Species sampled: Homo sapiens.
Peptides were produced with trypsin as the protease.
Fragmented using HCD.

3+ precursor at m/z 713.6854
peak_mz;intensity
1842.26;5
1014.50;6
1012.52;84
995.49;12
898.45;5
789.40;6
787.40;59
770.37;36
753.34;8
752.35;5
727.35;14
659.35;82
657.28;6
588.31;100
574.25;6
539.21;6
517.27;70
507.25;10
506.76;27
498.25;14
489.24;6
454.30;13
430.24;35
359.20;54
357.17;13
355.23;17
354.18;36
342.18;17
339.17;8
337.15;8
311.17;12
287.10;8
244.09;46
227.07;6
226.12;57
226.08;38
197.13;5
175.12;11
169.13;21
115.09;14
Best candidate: ENLPVSSDGNLPQQAASAPSR at M+1
Match confidence: probable
Modified residues: none; Chemical formula: C88H144N28O34; Monoisotopic mass: 2137.0400 Da; Matched intensity: 82%; Cleavages seen: 10 of 20; Source protein: Apoptosis-stimulating of p53 protein 2 (TP53BP2, Q13625); Residues: 323-343; Order not fixed by the main ion series: E1-N2, P4-L11, P12-Q13, P19-S20
Peak assignments:
m/z 169.13: internal-PV-CO
m/z 175.12: y1
m/z 197.13: internal-PV
m/z 226.08: b2-H2O
m/z 226.12: internal-PQ
m/z 227.07: b2-NH3
m/z 244.09: b2
m/z 287.10: internal-DGN
m/z 339.17: b3-H2O
m/z 342.18: y3-NH3
m/z 354.18: internal-PQQ
m/z 357.17: b3
m/z 359.20: y3
m/z 430.24: y4
m/z 498.25: y10-NH3(2+)
m/z 506.76: y10(2+)
m/z 517.27: y5
m/z 588.31: y6
m/z 659.35: y7
m/z 787.40: y8
m/z 995.49: y10-NH3
m/z 1012.52: y10